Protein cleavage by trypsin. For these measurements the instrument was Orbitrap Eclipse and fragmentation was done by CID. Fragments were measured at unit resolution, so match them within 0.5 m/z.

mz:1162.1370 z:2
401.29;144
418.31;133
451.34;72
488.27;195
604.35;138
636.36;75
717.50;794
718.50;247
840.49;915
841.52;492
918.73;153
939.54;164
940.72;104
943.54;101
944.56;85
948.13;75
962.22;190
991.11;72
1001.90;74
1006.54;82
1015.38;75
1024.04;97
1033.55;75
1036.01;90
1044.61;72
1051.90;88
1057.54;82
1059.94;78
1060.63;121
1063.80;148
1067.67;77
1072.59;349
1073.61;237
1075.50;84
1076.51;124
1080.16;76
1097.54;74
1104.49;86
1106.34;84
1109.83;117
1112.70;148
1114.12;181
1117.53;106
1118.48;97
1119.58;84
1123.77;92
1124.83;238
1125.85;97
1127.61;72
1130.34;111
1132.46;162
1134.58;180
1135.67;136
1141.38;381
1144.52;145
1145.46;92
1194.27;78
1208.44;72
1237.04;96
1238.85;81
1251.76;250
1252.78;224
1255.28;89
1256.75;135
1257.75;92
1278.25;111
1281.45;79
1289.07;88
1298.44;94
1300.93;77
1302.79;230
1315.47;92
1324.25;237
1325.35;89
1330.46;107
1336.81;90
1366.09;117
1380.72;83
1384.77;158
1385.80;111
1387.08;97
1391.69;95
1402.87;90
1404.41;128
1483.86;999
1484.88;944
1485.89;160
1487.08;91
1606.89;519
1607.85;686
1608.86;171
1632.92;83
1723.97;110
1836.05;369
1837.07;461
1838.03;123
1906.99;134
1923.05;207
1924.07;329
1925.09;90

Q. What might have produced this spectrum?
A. (+304.21)-IWIPEEPSQVPAALSPVW
Estimated probability: 99%

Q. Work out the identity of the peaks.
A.
401.29,y3
418.31,b1
488.27,y4
604.35,b2
717.50,b3
718.50,b3 iso1
840.49,y8
841.52,y8 iso1
939.54,y9
940.72,y9 iso1
943.54,b5
1044.61,a6
1067.67,y10
1072.59,b6
1073.61,b6 iso1
1251.76,y12
1252.78,y12 iso1
1256.75,b8
1257.75,b8 iso1
1380.72,y13
1384.77,b9
1385.80,b9 iso1
1483.86,b10
1484.88,b10 iso1
1606.89,y15
1836.05,b14
1837.07,b14 iso1
1923.05,b15

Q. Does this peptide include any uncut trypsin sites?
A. No, none.

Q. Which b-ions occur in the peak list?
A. b1, b2, b3, b5, b6, b8, b9, b10, b14 and b15.

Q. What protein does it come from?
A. Brefeldin A-inhibited guanine nucleotide-exchange protein 2 (ARFGEF2, Q9Y6D5), residues 1768 to 1785.

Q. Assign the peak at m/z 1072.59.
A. The identity of the m/z 1072.59 peak is b6: the first 6 residues (IWIPEE), charge 1+.